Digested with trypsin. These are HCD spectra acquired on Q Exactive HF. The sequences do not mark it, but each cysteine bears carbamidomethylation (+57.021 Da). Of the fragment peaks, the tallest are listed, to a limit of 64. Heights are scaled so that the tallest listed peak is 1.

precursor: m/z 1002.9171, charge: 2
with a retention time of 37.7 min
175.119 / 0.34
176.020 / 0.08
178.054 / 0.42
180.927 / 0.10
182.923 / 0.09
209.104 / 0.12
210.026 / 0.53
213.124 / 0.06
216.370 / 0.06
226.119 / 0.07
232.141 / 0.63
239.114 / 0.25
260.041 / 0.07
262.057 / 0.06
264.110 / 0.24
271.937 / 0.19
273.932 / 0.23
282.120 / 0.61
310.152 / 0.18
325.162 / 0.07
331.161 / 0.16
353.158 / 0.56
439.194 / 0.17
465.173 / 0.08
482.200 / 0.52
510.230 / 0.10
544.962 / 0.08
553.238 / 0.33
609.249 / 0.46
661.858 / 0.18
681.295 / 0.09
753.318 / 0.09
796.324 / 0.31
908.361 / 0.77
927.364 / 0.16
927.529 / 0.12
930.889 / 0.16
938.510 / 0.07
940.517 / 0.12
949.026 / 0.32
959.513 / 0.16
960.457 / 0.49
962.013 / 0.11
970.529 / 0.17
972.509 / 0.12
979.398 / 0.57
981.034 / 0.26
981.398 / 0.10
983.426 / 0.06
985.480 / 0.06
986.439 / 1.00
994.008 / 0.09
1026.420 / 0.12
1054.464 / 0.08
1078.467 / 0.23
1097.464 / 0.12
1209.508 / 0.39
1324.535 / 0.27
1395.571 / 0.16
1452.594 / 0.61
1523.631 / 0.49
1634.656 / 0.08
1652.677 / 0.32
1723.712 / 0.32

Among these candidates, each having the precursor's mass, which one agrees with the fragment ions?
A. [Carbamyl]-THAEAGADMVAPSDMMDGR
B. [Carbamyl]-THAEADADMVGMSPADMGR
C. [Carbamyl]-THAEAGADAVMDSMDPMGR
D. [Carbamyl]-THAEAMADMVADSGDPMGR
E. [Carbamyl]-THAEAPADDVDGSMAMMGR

Choice A ([Carbamyl]-THAEAGADMVAPSDMMDGR).

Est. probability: 90%
Ions assigned:
m/z 175.119: y1
m/z 209.104: int HA
m/z 232.141: y2
m/z 264.110: b2-H2O
m/z 282.120: b2
m/z 325.162: a3
m/z 353.158: b3
m/z 482.200: b4
m/z 553.238: b5
m/z 609.249: y5
m/z 681.295: b7
m/z 753.318: y15-H2O++
m/z 796.324: b8
m/z 908.361: y8
m/z 927.364: b9
m/z 930.889: y18++
m/z 979.398: y9
m/z 1078.467: y10
m/z 1097.464: b11
m/z 1209.508: y11
m/z 1324.535: y12
m/z 1395.571: y13
m/z 1452.594: y14
m/z 1523.631: y15
m/z 1634.656: y16-H2O
m/z 1652.677: y16
m/z 1723.712: y17